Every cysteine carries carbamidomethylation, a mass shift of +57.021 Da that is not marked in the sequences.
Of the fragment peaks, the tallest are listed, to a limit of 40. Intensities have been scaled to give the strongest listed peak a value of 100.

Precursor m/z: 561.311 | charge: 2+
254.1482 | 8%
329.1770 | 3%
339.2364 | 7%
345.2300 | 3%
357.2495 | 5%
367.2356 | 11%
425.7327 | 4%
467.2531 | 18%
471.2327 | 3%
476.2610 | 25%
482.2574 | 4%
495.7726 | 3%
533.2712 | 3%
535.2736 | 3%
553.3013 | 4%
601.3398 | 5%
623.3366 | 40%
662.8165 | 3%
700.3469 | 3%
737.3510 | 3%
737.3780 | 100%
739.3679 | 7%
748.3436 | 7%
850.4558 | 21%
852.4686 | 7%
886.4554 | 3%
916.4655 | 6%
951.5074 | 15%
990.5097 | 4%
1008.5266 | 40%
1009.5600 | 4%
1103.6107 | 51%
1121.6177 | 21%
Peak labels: 345.2300 (y3+ +GIR), 476.2610 (y4+ +M), 623.3366 (y5+ +F), 737.3780 (y6+ +N), 850.4558 (y7+ +I), 425.7327 (y7++), 951.5074 (y8+ +T), 1008.5266 (y9+ +G), 467.2531 (y8-H2O++), 990.5097 (y9-H2O+), 495.7726 (y9-H2O++), 254.1482 (b3-H2O+), 367.2356 (b4-H2O+), 482.2574 (b5-NH3+), 1121.6177 (prec+)
Peptide: IGTINFMGIR
Probability: 0.99
PTMs: none | Molecular formula: C50H84N14O13S | Theoretical neutral mass: 1120.6063 Da | Intensity explained: 72% | Cleavages seen: 7 of 9 | Neutral mass: 1120.607 Da

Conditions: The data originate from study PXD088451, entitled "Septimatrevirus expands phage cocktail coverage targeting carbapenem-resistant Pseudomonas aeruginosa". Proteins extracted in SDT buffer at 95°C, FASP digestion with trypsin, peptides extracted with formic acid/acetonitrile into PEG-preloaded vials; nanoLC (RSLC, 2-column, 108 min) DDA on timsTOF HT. Enzymatic digestion was performed using trypsin. Run on timsTOF HT.